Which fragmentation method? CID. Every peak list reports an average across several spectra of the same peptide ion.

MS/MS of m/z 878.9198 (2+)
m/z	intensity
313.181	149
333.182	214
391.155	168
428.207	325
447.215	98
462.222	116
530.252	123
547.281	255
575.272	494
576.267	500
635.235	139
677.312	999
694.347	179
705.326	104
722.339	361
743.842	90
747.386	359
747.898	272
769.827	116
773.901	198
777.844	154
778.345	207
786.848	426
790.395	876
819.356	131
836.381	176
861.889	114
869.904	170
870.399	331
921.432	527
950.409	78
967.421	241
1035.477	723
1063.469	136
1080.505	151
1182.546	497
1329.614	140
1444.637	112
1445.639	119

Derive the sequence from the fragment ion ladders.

The precursor, m/z 878.9198 with charge state 2+, has neutral mass 1755.825 Da.

y ladder (C-terminus first), start = water + proton (19.018):
y ion 333.182: +314.164 = maybe K + W; order not shown
y ion 462.222: +129.040 = E
y ion 576.267: +114.045 = N
y ion 677.312: +101.045 = T
y ion 790.395: +113.083 = L/I
y ion 921.432: +131.037 = M
y ion 1035.477: +114.045 = N
y ion 1182.546: +147.069 = F
y ion 1329.614: +147.068 = F
y ion 1444.637: +115.023 = D
Last y -> MH+ (whole peptide): 312.20 = perhaps R + R

In the b series, reading runs from the N-terminus and begins at a proton (1.007):
b ion 313.181: +312.174 = a gap (residues unknown)
b ion 428.207: +115.026 = D
b ion 575.272: +147.065 = F
b ion 722.339: +147.067 = F
b ion 836.381: +114.042 = N
b ion 967.421: +131.040 = M
b ion 1080.505: +113.084 = L/I

From these steps alone: [gap 312.174]DFFNMLTNE[gap 314.164]. I and L are not distinguished.

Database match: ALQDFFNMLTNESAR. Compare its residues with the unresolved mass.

ALQ accounts for the 312.174 gap (calc. 312.180).
SAR accounts for the 314.164 gap (calc. 314.170).
Peptide mass: 1755.825 Da (calculated).

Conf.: almost certain
Explained peaks: 313.181 (b3), 333.182 (y3), 391.155 (int QDF), 428.207 (b4), 462.222 (y4), 547.281 (a5), 575.272 (b5), 576.267 (y5), 677.312 (y6), 694.347 (a6), 722.339 (b6), 777.844 (y13-H2O++), 778.345 (y13-NH3++), 786.848 (y13++), 790.395 (y7), 819.356 (b7-NH3), 836.381 (b7), 869.904 (precursor-H2O++), 870.399 (precursor-NH3++), 921.432 (y8), 967.421 (b8), 1035.477 (y9), 1063.469 (b9-NH3), 1080.505 (b9), 1182.546 (y10), 1329.614 (y11), 1444.637 (y12), 1445.639 (y12 iso1)